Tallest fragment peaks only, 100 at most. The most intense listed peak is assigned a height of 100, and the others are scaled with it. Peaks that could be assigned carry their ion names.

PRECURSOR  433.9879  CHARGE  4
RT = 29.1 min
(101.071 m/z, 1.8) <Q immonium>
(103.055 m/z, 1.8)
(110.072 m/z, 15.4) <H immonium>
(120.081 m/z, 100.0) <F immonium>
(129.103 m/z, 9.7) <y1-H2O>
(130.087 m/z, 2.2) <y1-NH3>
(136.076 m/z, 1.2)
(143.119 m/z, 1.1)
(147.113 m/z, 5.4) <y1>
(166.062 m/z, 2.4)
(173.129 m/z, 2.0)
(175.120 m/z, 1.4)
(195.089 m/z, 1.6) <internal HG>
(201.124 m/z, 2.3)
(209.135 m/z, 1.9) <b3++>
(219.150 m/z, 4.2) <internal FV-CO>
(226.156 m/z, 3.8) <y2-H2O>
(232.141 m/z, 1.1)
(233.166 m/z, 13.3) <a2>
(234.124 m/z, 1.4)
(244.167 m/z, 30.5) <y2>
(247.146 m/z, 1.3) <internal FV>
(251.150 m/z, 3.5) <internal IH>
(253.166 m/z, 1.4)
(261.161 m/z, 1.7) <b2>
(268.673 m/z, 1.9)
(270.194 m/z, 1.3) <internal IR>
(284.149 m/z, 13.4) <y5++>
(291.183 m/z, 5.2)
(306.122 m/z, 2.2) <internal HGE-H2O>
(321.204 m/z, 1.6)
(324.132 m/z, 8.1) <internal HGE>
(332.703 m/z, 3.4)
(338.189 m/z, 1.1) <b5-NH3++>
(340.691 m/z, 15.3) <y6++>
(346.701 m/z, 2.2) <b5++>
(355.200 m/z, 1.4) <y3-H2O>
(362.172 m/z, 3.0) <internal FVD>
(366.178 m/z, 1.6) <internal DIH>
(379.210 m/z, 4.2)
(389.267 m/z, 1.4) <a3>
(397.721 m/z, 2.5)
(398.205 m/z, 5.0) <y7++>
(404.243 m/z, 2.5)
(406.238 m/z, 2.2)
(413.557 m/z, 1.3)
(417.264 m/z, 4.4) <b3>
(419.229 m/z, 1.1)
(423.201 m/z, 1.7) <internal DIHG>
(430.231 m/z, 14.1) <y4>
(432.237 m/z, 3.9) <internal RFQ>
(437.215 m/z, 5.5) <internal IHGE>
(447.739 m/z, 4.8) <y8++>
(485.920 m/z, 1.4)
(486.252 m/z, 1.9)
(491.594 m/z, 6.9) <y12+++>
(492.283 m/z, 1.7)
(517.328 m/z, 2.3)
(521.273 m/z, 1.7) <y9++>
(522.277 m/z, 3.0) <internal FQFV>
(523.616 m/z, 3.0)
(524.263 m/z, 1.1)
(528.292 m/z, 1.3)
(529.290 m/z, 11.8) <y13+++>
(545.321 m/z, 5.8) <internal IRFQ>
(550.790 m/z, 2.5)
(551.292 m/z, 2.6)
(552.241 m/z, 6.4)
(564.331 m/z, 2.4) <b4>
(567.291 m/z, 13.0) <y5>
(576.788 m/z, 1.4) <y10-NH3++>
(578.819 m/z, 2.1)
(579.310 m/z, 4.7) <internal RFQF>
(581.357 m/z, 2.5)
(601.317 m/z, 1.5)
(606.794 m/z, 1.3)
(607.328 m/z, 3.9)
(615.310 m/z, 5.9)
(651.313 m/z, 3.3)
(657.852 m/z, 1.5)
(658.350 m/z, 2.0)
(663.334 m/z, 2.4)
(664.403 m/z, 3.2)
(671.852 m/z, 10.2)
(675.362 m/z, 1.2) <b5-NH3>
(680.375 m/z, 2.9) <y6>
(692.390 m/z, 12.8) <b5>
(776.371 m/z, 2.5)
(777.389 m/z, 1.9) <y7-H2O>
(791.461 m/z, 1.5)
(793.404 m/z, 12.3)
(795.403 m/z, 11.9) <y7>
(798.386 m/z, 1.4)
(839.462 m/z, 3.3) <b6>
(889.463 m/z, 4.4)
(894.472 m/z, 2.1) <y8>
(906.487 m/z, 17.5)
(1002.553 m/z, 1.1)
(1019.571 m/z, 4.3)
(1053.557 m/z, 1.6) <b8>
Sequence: FIRFQFVDIHGEPK (very high, 99%)
Chemical formula: C83H121N21O20 | Calculated mass: 1731.9097 Da | Precursor mass error: +7.4 ppm | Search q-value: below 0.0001 | Protein's organism: Methanococcus maripaludis | Order taken from the database: G11-E12

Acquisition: Species in the dataset: Nitratidesulfovibrio vulgaris str. Hildenborough and Methanococcus maripaludis S2. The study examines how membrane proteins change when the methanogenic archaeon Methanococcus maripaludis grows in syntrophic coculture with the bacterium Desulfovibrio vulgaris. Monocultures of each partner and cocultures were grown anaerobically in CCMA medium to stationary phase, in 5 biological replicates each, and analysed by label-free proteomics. Experimental condition: material: whole cells; medium: CCMA medium, anaerobic, 37 °C; time: stationary phase. Protease: trypsin. Run on Orbitrap Exploris 480, fragmented with HCD.